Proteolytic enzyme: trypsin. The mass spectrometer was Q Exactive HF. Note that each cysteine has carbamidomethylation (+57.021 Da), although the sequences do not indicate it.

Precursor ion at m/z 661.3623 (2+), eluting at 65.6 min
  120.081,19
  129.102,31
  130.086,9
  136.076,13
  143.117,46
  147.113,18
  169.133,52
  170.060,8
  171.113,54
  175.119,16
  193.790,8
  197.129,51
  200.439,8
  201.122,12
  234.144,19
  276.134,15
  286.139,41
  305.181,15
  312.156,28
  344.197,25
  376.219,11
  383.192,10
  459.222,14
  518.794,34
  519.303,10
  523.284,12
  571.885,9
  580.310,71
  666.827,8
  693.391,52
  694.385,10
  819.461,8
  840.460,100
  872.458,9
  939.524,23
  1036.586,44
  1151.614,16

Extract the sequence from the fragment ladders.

For the precursor at m/z 661.3623 in charge state 2+, the neutral mass is 1320.710 Da.

y ions read from the C-terminal end; the starting point is water plus a proton (19.018):
y1 147.113: +128.095 = K
y2 234.144: +87.031 = S
y3 305.181: +71.037 = A
y4 376.219: +71.038 = A
y5 523.284: +147.065 = F
y6 580.310: +57.026 = G
y7 693.391: +113.081 = L/I
y8 840.460: +147.069 = F
y9 939.524: +99.064 = V
y10 1036.586: +97.062 = P
y11 1151.614: +115.028 = D
From the final y ion to the full peptide (MH+): 170.10 = maybe A + V, or G + L/I; order not shown

b ions: N-terminus first, starting mass one proton (1.007):
b2 171.113: +170.106 = maybe A + V, or G + L/I; order not shown
b3 286.139: +115.026 = D
b4 383.192: +97.053 = P

Combined: <170.106>DPVFLGFAASK. These steps give only the mass of each gap. Leu and Ile weigh the same, so both are written L.

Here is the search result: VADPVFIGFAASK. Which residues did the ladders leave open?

The gap of 170.106 is VA, calculated 170.106.
Calculated mass 1320.708 Da; observed 1320.710 Da.

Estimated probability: 0.99
Peaks accounted for: y8 at 840.460 | y6 at 580.310 | b2 at 171.113 | y7 at 693.391 | internal-PV-CO at 169.133 | internal-PV at 197.129 | a2 at 143.117 | y10 at 1036.586 | b3 at 286.139 | y10++ at 518.794 | y1-H2O at 129.102 | internal-DPV at 312.156 | internal-PVF at 344.197 | y9 at 939.524 | imm(F) at 120.081 | y2 at 234.144 | y1 at 147.113 | y11 at 1151.614 | internal-GFA at 276.134 | y3 at 305.181 | internal-DPVF at 459.222 | y5 at 523.284 | y4 at 376.219 | b4 at 383.192 | y1-NH3 at 130.086